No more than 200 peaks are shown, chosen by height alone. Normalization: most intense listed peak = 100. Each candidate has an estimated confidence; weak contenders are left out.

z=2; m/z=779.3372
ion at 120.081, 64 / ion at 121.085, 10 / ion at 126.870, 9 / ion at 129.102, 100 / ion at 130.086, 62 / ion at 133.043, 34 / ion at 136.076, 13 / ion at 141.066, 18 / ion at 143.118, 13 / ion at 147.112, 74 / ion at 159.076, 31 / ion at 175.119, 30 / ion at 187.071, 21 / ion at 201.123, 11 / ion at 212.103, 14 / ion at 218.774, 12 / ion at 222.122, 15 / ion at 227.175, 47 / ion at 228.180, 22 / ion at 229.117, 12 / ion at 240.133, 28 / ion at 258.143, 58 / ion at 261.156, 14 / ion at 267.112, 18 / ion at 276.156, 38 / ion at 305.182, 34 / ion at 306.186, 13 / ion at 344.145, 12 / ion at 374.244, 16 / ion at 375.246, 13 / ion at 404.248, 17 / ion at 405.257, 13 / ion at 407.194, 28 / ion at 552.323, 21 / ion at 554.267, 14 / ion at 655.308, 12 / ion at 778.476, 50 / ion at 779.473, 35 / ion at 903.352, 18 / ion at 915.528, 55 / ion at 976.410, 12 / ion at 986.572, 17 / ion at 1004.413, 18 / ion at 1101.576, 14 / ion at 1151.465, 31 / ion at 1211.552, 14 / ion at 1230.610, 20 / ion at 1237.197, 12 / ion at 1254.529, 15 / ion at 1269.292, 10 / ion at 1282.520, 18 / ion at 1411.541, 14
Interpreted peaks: immonium F at 120.081; immonium F M+1 at 121.085; y1-H2O at 129.102; y1-NH3 at 130.086; immonium C(cam) at 133.043; y1 at 147.112; a2 at 159.076; b2 at 187.071; internal ID-CO at 201.123; internal ID at 229.117; y2-H2O at 258.143; y2 at 276.156; y3 at 407.194; y4 at 554.267; y5 at 655.308; b8 at 903.352; a9 at 976.410; b9 at 1004.413; b10 at 1151.465; y10 at 1211.552; b11 at 1282.520; b12 at 1411.541
Possible peptides:
1. N(deam)AC(cam)GIDRDTFMEK: 98%
Calculated monoisotopic mass: 1556.6599 Da | Mass error: -0.1 ppm | Intensity explained: 53% | Bond coverage: 7 of 12 | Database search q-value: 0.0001 | Protein match: UDP-4-amino-4-deoxy-L-arabinose--oxoglutarate aminotransferase (arnB, B4ETL5)

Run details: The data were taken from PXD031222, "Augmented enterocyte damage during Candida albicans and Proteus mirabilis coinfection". The study covers Candida albicans and Proteus mirabilis HI4320. Sample details: strain: HI4320; medium: KBM cell culture medium; treatment: none (unconditioned medium); time: 5 h. Proteins were subjected to digestion with trypsin. Spectra from Q Exactive HF.